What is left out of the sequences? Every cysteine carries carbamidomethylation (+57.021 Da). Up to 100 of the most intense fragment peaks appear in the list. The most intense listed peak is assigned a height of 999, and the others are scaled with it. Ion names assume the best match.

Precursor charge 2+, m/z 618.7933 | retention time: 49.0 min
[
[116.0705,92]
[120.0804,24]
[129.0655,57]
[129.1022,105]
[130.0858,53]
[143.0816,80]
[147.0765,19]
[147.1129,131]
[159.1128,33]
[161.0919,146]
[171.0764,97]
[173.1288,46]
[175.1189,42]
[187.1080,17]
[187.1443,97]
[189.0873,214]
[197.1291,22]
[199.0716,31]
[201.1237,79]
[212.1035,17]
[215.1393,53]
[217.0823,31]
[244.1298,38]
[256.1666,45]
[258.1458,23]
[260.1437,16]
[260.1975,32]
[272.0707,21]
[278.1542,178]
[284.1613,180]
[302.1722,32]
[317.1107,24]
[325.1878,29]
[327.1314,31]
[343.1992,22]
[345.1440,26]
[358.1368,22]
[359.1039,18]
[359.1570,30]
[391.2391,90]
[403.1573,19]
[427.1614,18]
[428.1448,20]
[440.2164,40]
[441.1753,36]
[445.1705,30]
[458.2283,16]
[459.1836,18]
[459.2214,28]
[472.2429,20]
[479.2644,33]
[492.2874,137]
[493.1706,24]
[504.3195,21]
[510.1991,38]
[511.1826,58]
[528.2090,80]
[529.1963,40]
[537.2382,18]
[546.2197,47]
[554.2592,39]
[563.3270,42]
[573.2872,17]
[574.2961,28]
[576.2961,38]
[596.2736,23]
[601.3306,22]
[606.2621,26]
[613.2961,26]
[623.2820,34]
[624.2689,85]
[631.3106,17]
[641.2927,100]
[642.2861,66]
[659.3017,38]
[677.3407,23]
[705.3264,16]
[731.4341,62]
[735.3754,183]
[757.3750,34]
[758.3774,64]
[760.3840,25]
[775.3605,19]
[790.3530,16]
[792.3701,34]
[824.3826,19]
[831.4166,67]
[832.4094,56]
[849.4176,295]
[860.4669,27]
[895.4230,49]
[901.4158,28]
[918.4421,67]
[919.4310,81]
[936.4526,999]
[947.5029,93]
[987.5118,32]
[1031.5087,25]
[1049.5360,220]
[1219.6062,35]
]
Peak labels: y1-H2O 129.1022, y1-NH3 130.0858, y1 147.1129, y2 260.1975, b2-H2O 272.0707, b3-H2O 359.1039, y6 731.4341, y7 860.4669, y8 947.5029
Candidate sequences:
1. ECSEITEQLK	very likely, 90%
Modifications: only the fixed ones; Elemental formula: C50H85N13O21S; Precursor mass error: +1.4 ppm; Backbone bonds with an ion: 5 of 9; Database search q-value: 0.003; From protein: Uncharacterized protein (g.10496, A0A1B6FNT3); Order not fixed by the main ion series: E1-C2, I5-Q8
Likely also present: STISNDGATIMK (2+, m/z 619.31): b2 189.0873, y2 278.1542, b3 302.1722, y3 391.2391, y4 492.2874, y7 735.3754, y8 849.4176, y10 1049.5360

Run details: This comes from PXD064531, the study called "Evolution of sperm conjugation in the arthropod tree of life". Sample conditions: organism: Cuerna striata; material: spermatostyles (pooled from several males); extract: SDS-PAGE gel slice, in-gel tryptic digest; fraction: gel slice 2. The digestion used trypsin. Acquired on Orbitrap Fusion Lumos.